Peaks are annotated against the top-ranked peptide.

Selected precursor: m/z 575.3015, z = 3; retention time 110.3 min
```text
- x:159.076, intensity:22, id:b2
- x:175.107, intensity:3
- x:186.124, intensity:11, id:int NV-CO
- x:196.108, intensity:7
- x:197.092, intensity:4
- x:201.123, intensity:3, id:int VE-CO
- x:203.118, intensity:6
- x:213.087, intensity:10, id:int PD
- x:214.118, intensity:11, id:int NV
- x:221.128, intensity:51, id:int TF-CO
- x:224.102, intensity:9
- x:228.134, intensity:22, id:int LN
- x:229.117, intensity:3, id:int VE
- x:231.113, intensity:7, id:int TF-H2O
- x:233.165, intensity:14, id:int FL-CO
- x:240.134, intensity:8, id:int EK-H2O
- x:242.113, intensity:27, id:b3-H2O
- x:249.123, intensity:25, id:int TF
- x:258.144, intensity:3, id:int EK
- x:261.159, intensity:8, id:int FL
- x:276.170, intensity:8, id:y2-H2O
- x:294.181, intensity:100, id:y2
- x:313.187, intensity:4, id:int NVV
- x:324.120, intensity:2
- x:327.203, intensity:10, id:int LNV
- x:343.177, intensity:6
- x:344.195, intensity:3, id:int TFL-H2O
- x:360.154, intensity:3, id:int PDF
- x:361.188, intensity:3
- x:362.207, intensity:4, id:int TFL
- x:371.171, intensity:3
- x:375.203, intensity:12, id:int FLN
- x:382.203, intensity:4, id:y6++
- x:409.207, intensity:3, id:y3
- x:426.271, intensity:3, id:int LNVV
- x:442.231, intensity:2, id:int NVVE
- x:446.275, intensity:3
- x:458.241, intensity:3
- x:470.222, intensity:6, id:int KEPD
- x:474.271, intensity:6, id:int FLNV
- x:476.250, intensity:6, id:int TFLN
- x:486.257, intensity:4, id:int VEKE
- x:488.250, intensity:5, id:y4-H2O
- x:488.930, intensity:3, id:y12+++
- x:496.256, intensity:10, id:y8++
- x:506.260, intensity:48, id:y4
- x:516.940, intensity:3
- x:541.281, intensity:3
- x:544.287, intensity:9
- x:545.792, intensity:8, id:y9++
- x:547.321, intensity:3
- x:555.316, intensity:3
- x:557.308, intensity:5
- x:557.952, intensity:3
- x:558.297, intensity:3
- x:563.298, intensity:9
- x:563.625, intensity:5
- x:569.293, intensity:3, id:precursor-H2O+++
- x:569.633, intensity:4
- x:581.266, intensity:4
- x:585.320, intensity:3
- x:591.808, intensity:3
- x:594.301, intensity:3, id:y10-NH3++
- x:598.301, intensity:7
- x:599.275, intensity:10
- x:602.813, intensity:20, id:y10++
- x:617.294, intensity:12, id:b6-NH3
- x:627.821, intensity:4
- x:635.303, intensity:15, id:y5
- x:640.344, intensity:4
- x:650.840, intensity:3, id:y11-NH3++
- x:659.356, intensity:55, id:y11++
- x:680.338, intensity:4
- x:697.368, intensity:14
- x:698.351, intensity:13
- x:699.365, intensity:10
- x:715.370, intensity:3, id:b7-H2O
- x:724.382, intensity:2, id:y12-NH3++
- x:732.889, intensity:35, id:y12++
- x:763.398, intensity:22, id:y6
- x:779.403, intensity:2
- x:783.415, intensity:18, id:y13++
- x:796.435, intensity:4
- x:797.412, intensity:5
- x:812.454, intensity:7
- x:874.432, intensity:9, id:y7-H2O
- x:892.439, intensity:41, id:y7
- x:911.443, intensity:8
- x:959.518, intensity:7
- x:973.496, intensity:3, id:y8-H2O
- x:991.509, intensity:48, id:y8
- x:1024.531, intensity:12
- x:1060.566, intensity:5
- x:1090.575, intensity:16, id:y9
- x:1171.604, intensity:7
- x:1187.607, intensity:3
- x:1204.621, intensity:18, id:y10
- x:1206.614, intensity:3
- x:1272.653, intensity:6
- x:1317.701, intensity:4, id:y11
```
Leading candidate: GTTFLNVVEKEPDFK (prob. 0.99)
Modified residues: none | Mass error: -0.1 ppm | Intensity explained: 77% | Backbone bonds with an ion: 12 of 14 | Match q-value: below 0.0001 | Observed mass: 1722.883 Da | Order not fixed by the main ion series: G1-T2, F14-K15

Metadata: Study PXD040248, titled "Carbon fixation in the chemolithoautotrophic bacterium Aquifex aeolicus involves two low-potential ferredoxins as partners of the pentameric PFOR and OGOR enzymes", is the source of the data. Source organism: Aquifex aeolicus. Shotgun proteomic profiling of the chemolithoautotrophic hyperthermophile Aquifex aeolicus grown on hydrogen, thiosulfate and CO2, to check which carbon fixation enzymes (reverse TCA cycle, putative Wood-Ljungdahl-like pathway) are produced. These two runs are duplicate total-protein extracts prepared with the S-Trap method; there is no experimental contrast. Sample conditions: strain: VF5; material: cells; medium: SME mineral medium with H2/CO2 and thiosulfate; time: late exponential phase; extract: soluble fraction. The proteins had been digested by trypsin. Setup: Q Exactive, HCD.